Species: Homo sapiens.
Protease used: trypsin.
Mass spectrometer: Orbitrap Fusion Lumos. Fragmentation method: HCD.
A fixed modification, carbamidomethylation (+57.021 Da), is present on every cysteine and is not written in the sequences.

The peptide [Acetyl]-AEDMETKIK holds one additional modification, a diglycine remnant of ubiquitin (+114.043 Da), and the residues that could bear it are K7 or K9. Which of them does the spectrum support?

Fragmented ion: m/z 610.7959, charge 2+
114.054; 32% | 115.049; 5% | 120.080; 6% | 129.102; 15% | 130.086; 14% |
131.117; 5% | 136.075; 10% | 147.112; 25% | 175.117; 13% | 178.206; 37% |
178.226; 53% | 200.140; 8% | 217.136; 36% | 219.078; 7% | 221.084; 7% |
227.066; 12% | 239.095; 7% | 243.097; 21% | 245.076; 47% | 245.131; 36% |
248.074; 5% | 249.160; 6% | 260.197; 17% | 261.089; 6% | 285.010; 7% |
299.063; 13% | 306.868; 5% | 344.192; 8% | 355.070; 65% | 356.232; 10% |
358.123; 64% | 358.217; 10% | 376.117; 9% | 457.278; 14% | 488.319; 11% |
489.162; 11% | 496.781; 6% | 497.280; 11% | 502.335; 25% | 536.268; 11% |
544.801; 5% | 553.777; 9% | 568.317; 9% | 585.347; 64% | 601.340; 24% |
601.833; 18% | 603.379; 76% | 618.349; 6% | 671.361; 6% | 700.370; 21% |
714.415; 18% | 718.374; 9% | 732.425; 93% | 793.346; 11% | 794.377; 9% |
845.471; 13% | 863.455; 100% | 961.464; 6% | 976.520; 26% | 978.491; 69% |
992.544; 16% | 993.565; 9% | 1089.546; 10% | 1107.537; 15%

[Acetyl]-AEDMETK[GG]IK, with K7 as the site. Judged by y1 at 147.112 and y2 at 260.197, the fit is to K7 and not to K9.

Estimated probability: 0.99
Peak annotations: 147.112 [y1], 260.197 [y2], 502.335 [y3], 603.379 [y4], 732.425 [y5], 863.455 [y6], 978.491 [y7], 1107.537 [y8], 114.054 [b1], 243.097 [b2], 358.123 [b3], 489.162 [b4], 129.102 [y1-H2O], 130.086 [y1-NH3], 714.415 [y5-H2O], 961.464 [y7-NH3], 227.066 [internal ED-H2O], 245.076 [internal ED], 261.089 [internal ME], 344.192 [internal TK[GG]], 376.117 [internal EDM], 457.278 [internal TK[GG]I]